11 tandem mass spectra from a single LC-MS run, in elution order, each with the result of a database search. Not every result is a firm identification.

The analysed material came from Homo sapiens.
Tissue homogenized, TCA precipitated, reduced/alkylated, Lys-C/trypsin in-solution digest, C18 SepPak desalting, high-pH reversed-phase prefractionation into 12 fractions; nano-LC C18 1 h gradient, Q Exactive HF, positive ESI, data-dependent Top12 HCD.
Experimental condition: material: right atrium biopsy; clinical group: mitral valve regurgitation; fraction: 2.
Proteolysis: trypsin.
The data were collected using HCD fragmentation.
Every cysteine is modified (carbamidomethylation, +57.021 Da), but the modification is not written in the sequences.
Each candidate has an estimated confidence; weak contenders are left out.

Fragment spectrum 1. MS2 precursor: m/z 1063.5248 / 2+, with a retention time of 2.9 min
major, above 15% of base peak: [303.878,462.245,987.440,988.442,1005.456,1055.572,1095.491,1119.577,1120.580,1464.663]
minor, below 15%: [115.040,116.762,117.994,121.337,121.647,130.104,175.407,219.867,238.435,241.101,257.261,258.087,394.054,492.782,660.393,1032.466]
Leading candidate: no confident match

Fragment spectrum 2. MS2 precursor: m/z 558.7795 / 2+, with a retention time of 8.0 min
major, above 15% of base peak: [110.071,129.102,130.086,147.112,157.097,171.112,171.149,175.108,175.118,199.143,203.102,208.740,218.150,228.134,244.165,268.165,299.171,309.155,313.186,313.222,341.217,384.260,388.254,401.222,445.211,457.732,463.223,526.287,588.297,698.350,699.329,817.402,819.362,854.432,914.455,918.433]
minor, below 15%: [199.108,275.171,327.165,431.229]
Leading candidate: TTPTQPSEQK
Conf.: fairly confident
Elemental formula: C46H77N13O19
Calculated mass: 1115.5459 Da
Interpreted peaks:
y1-H2O 129.102
y1-NH3 130.086
y1 147.112
a2 175.108
b2 203.102
y2 275.171
int. PTQ-H2O 309.155
int. PTQ 327.165
y8++ 457.732
y5 588.297
y6-H2O 698.350
y6-NH3 699.329
y7 817.402
y8 914.455

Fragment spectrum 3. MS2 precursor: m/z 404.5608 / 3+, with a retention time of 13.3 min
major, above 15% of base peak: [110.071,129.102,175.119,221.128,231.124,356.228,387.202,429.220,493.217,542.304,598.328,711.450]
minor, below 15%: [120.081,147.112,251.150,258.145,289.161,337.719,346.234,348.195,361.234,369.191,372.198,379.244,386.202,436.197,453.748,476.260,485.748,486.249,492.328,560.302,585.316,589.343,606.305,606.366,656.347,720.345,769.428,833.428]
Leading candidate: LKHLNLGM(ox)NR
Conf.: confident
Elemental formula: C51H90N18O14S
Calculated mass: 1210.6605 Da
Interpreted peaks:
immonium H 110.071
y1 175.119
y2 289.161
b3-H2O 361.234
y3-CH4SO 372.198
b3 379.244
y4-CH4SO 429.220
y3 436.197
b8-NH3++ 453.748
y8++ 485.748
b4 492.328
y4 493.217
y5-CH4SO 542.304
b5-NH3 589.343
y5 606.305
b5 606.366
y6-CH4SO 656.347
y6 720.345
y7-CH4SO 769.428
y7 833.428

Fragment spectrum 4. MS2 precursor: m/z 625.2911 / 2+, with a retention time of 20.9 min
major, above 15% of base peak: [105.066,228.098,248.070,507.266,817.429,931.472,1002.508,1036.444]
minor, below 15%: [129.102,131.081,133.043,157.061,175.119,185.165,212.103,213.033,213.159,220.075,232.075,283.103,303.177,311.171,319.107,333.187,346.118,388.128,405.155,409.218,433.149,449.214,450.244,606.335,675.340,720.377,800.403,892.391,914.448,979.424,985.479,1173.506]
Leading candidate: SCANPNVGFQR
Conf.: confident
Elemental formula: C51H80N18O17S
Calculated mass: 1248.5670 Da
Interpreted peaks:
immonium C(cam) 133.043
y1 175.119
int. NP 212.103
a2 220.075
int. CA 232.075
b2 248.070
y2 303.177
int. PNV 311.171
b3 319.107
int. CAN 346.118
a4 405.155
y7++ 409.218
b4 433.149
y3 450.244
y4 507.266
y5 606.335
y6 720.377
y7-NH3 800.403
y7 817.429
y8-NH3 914.448
y8 931.472
y9-NH3 985.479
y9 1002.508

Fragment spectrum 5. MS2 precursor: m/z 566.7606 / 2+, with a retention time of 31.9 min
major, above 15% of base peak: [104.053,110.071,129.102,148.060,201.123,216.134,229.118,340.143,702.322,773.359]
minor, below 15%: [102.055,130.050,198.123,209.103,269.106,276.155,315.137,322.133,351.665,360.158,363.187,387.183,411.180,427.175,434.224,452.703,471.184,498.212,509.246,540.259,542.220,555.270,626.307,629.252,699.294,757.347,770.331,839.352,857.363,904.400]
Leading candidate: unknown

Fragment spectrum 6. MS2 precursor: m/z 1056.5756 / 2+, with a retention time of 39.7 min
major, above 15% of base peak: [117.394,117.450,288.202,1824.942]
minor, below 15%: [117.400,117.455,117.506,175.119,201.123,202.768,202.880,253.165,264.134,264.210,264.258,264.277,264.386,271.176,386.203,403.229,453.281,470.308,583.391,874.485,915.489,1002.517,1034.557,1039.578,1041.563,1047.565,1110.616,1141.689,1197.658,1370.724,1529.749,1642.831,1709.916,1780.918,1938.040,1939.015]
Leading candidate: TVIRLPSGSGAASPTGSAVDIR
Conf.: fairly confident
Elemental formula: C89H154N28O31
Calculated mass: 2111.1335 Da
Interpreted peaks:
y1 175.119
b2 201.123
y2-NH3 271.176
y2 288.202
y3-NH3 386.203
y3 403.229
b4-NH3 453.281
b4 470.308
b5 583.391
y9 915.489
y10 1002.517
b11 1039.578
p-H2O++ 1047.565
b12 1110.616
b13 1197.658
y17 1529.749
y18 1642.831
b19 1709.916
y19-H2O 1780.918
b20 1824.942
b21 1938.040

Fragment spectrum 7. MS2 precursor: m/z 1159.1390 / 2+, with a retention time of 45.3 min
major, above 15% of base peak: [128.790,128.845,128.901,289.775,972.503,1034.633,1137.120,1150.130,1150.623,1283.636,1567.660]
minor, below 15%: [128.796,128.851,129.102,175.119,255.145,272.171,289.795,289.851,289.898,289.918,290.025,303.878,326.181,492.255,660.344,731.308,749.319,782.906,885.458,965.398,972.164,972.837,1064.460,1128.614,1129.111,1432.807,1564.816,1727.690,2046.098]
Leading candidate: RFSTPAPQPTAEPLAPTVLAPR
Conf.: fairly confident
Elemental formula: C105H169N29O30
Calculated mass: 2316.2590 Da
Interpreted peaks:
y1 175.119
y2-NH3 255.145
y2 272.171
y3-NH3 326.181
b4 492.255
b6 660.344
b15++ 782.906
b8 885.458
y10 1034.633
p-H2O++ 1150.130
p-NH3++ 1150.623
b12 1283.636
y14 1432.807
b15 1564.816
b20 2046.098

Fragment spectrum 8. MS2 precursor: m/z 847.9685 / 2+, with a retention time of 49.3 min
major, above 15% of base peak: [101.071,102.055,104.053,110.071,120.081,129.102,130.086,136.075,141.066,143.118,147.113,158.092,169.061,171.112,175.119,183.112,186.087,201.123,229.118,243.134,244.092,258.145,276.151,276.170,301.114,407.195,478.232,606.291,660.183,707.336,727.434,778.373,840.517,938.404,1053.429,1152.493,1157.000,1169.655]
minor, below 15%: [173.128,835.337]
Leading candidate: none found

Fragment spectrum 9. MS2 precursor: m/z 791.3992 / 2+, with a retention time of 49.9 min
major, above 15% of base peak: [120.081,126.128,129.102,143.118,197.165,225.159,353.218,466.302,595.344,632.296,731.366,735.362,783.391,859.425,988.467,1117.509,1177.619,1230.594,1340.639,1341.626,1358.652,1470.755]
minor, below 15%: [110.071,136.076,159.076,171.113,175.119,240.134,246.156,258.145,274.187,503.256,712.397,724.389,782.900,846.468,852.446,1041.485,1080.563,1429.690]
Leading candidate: AVSM(ox)PSFSILGSDVR
Conf.: fairly confident
Elemental formula: C68H112N18O23S
Calculated mass: 1580.7868 Da
Interpreted peaks:
immonium F 120.081
a2 143.118
b2 171.113
y1 175.119
b3-H2O 240.134
b3 258.145
y2 274.187
y8 846.468
y10 1080.563
y11 1177.619

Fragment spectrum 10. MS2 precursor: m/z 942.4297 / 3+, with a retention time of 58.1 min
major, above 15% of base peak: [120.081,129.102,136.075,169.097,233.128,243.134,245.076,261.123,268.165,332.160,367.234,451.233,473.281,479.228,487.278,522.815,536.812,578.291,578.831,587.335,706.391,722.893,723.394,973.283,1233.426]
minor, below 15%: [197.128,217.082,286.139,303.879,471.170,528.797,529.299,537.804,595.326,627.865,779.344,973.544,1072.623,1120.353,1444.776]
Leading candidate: no reliable match

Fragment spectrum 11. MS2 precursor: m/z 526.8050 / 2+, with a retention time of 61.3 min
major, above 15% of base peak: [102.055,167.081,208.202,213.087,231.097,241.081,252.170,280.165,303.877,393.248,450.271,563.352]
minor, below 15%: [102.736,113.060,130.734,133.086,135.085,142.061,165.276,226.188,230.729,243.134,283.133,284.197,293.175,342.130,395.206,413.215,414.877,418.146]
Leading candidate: unassigned